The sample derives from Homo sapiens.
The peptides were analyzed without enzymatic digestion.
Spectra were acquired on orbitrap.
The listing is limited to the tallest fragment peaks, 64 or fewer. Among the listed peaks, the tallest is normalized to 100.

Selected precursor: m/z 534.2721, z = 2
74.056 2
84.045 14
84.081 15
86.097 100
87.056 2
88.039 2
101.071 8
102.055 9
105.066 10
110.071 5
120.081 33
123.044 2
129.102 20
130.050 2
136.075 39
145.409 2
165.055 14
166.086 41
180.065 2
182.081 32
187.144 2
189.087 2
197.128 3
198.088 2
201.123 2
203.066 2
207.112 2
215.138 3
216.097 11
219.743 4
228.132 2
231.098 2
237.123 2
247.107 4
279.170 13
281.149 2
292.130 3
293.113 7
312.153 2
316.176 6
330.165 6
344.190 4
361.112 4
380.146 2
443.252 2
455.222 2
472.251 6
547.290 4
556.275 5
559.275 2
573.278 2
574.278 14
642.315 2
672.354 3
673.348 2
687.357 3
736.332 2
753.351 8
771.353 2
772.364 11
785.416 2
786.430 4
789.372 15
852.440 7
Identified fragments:
* 166.086 = y1 +F
* 279.170 = y2 +L
* 852.440 = y7
* 216.097 = b2 +SQ
* 344.190 = b3 +K
* 472.251 = b4 +Q
* 789.372 = b7 +STE
* 198.088 = b2-H2O
* 455.222 = b4-NH3
* 642.315 = b6-H2O
* 189.087 = int. ST
* 231.098 = int. TE
* 84.045 = Imm-E-H2O
* 84.081 = Imm-K-NH3
* 86.097 = Imm-L/I
* 101.071 = Imm-Q
* 102.055 = Imm-E
* 120.081 = Imm-F
Putative IDs:
1) SQKQSTELF - 99%
PTMs: none
Intensity explained: 52%
Bonds covered: 5 of 8
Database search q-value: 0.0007
Source protein: DIS3-like exonuclease 1 (DIS3L, Q8TF46)
Residues: 850-858
Species: Homo sapiens
Precursor neutral mass: 1066.530 Da
Order taken from the database: S1-Q2, S5-E7